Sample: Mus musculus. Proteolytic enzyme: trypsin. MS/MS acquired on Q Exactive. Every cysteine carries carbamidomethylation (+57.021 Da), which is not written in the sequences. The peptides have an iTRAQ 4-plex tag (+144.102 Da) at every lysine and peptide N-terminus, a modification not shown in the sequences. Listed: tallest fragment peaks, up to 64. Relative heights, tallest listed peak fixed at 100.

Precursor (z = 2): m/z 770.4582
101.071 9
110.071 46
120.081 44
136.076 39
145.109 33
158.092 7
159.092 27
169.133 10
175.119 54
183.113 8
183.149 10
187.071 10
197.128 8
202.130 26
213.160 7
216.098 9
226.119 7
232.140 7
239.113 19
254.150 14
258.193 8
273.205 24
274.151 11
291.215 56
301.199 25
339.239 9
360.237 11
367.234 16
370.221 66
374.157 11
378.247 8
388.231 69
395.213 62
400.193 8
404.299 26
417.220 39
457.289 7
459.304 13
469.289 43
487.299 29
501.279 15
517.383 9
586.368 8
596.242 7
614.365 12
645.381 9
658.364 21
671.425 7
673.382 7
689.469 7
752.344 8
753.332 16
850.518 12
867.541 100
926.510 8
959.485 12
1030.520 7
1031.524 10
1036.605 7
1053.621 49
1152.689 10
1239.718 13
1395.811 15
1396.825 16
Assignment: GVSVWPVGLVGGLR, 99%
Mods: only the fixed ones; Molecular formula: C69[13C]3H118N19[15N]O17; Calculated monoisotopic mass: 1538.9055 Da; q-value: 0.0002; Protein match: Galactosylgalactosylxylosylprotein 3-beta-glucuronosyltransferase 3 (B3gat3, P58158); Protein positions: 212-225
Peaks accounted for: 145.109: tag ion; 158.092: y1-NH3+; 159.092: imm(W); 169.133: internal PV-CO; 175.119: y1+; 197.128: internal PV; 202.130: b1+; 213.160: internal LV; 254.150: internal PVG; 273.205: a2+; 301.199: b2+; 360.237: a3+; 367.234: internal PVGL; 370.221: b3-H2O+; 388.231: b3+; 459.304: a4+; 469.289: b4-H2O+; 487.299: b4+; 645.381: a5+; 671.425: y7+; 673.382: b5+; 850.518: y9-NH3+; 867.541: y9+; 1053.621: y10+; 1152.689: y11+; 1239.718: y12+